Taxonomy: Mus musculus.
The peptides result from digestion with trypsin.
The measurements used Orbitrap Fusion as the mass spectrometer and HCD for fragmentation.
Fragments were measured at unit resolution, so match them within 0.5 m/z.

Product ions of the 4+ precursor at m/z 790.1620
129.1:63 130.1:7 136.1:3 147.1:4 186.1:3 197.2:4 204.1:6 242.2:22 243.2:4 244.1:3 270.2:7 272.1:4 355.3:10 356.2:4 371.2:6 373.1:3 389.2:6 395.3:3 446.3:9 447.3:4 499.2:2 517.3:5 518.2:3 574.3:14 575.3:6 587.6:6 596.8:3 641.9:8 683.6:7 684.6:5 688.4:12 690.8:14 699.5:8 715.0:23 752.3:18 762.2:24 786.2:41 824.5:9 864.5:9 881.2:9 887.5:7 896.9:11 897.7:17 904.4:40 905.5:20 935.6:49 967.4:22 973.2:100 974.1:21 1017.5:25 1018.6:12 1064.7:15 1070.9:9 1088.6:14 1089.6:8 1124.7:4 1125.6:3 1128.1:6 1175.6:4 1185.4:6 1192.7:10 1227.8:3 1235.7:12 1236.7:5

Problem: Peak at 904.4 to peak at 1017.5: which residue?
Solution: Between the peaks lies a gap of 113.1, matching leucine or isoleucine (L/I), for which the residue mass is 113.1.

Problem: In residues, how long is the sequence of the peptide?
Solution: Residue count: 30.

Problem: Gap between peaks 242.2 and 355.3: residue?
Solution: Here the gap is 113.1, a match for leucine or isoleucine (L/I) with its residue mass of 113.1.

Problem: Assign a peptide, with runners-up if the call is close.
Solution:
1. IKINGLENRVEVGKDQEFAIDTNGAGGQGK (confidence 99%)

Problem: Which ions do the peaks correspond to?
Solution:
  973.2 y28³⁺
  129.1 y1-H2O
  935.6 y27³⁺
  904.4 y10
  1017.5 y11
  242.2 b2
  905.5 y10 13C
  752.3 b20³⁺
  897.7 b16²⁺
  574.3 y7
  1088.6 y12
  690.8 b18³⁺
  1018.6 y11 13C
  1235.7 y13
  688.4 y8
  896.9 y18²⁺
  355.3 b3
  824.5 b15-H2O²⁺ or b22³⁺
  446.3 y5
  864.5 b8-H2O
  1070.9 b19²⁺
  881.2 b24³⁺
  1089.6 y12 13C
  683.6 b12²⁺
  887.5 y10-NH3
  575.3 y7 13C
  1185.4 b21²⁺
  371.2 y4-H2O
  389.2 y4
  204.1 y2
  1236.7 y13 13C
  517.3 y6
  147.1 y1
  447.3 y5 13C
  186.1 y2-H2O
  395.3 y9²⁺

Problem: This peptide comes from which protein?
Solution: Filamin-B (Flnb, Q80X90), residues 947 to 976.